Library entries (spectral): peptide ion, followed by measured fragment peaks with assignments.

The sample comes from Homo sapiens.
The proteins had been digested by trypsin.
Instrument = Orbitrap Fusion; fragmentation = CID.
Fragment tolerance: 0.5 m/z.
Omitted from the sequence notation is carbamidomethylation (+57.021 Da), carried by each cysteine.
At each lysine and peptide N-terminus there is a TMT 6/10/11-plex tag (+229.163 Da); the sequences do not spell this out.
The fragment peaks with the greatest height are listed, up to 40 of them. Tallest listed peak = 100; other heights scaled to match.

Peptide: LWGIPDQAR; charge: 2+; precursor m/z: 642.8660
'230.1','22'
'315.2','15' a(1)
'343.2','31' b(1)
'356.1','14' y(3)-H2O
'374.2','97' y(3)
'376.3','12'
'497.2','12'
'529.4','16' b(2)
'548.2','8'
'569.2','14' y(5)-NH3
'586.3','52' y(5)
'598.6','11'
'611.1','16'
'613.3','30'
'621.4','22'
'625.1','18'
'625.9','13'
'630.6','12'
'633.1','13'
'634.0','66' p-H2O 2+
'635.0','9'
'668.0','8'
'668.7','8'
'671.4','12' a(4)
'674.3','8'
'699.4','67' y(6) or b(4)
'700.4','14'
'756.4','26' y(7)
'789.4','8'
'796.7','9'
'911.5','100' b(6)
'912.3','10' b(6) isotope
'942.4','59' y(8)
'943.4','11' y(8) isotope
'1055.5','9'
'1110.5','8' b(8)
'1127.5','8'
'1128.6','12'
'1129.5','16'
'1130.6','19'
Chance of being right: 99%